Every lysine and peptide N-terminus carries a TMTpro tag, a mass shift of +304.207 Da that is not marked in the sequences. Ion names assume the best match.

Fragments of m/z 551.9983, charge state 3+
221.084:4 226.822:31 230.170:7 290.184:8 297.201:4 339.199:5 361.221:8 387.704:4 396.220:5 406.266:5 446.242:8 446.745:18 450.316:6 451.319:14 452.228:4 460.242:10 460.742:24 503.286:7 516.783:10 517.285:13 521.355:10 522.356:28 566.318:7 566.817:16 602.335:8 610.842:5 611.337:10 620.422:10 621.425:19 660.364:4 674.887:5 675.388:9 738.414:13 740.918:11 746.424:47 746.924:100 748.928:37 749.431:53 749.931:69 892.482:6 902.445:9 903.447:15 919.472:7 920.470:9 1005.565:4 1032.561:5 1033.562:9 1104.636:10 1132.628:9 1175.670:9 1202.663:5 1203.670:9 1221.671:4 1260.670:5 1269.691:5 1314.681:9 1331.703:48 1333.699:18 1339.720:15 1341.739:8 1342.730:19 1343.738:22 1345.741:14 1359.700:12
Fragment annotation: {"451.32": "y1 +K", "522.36": "y2 +A", "621.43": "y3 +V", "406.27": "b1 +T", "339.20": "b3(2+) +RD", "396.22": "b4(2+) +N", "920.47": "b5 +E", "460.74": "b5(2+)", "1033.56": "b6 +I", "517.29": "b6(2+)", "1132.63": "b7 +V", "566.82": "b7(2+)", "1203.67": "b8 +A", "602.34": "b8(2+)", "660.36": "b3-NH3", "387.70": "b4-NH3(2+)", "903.45": "b5-NH3", "452.23": "b5-NH3(2+)", "892.48": "a5", "1005.57": "a6", "1104.64": "a7", "1175.67": "a8"}
First choice: TRDNEIVAK 0.99
Modifications: only the fixed ones
Precursor mass error: +1.5 ppm
Matched intensity: 24%
Cleavages seen: 7 of 8
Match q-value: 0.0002
Observed mass: 1652.973 Da
Order not shown by the fragments: R2-D3

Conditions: The digestion used trypsin. Data were collected on Orbitrap Fusion Lumos.